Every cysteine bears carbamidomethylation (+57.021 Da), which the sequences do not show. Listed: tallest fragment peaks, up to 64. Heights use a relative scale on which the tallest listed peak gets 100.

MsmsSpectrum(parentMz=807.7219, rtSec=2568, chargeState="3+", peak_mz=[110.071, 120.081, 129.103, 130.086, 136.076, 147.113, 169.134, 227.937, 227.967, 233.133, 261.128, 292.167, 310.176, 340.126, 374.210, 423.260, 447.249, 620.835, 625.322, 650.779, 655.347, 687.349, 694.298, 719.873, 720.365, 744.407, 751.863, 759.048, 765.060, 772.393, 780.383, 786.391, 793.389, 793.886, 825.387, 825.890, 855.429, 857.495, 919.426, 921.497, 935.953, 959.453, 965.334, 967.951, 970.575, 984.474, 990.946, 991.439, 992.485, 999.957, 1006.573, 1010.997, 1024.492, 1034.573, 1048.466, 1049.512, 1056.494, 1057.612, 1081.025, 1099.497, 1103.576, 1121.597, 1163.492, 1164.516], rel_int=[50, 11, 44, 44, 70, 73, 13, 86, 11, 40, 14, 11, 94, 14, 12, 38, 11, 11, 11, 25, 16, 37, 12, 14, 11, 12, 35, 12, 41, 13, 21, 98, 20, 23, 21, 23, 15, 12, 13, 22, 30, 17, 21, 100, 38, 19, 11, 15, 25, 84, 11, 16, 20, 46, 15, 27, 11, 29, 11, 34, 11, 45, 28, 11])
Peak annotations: 147.113 -> y1, 310.176 -> y2, 423.260 -> y3, 625.322 -> y5, 772.393 -> y6, 919.426 -> y7, 1048.466 -> y8, 1163.492 -> y9, 650.779 -> y10++, 694.298 -> y11++, 1081.025 -> y17++, 261.128 -> b2, 374.210 -> b3, 921.497 -> b7, 1034.573 -> b8, 1121.597 -> b9, 687.349 -> b11++, 751.863 -> b12++, 825.387 -> b13++, 999.957 -> b16++, 1056.494 -> b17++, 129.103 -> y1-H2O, 130.086 -> y1-NH3, 292.167 -> y2-H2O, 855.429 -> y7-CH4SO, 984.474 -> y8-CH4SO, 1099.497 -> y9-CH4SO, 744.407 -> b6-CH4SO, 857.495 -> b7-CH4SO, 970.575 -> b8-CH4SO, 1057.612 -> b9-CH4SO, 620.835 -> b10-H2O++, 990.946 -> b16-H2O++, 991.439 -> b16-NH3++, 233.133 -> a2, 1006.573 -> a8, 786.391 -> parent-CH4SO+++, 340.126 -> internal SHD, 110.071 -> Imm-H, 120.081 -> Imm-F, 136.076 -> Imm-Y, 825.890 -> b13++ iso1
Best candidate: M[+15.9949]IIYRDLISHDEM[+15.9949]FSDIYK, 99%
Monoisotopic mass: 2420.1392 Da; Intensity explained: 70%; Cleavages seen: 13 of 18; Observed mass: 2420.144 Da

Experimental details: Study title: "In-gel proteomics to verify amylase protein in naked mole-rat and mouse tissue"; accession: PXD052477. Species in the dataset: Mus musculus and Heterocephalus glaber. Experimental condition: extract: in-gel tryptic digest. Proteolysis was carried out with trypsin. Acquisition details: instrument Orbitrap Exploris 480, fragmentation HCD.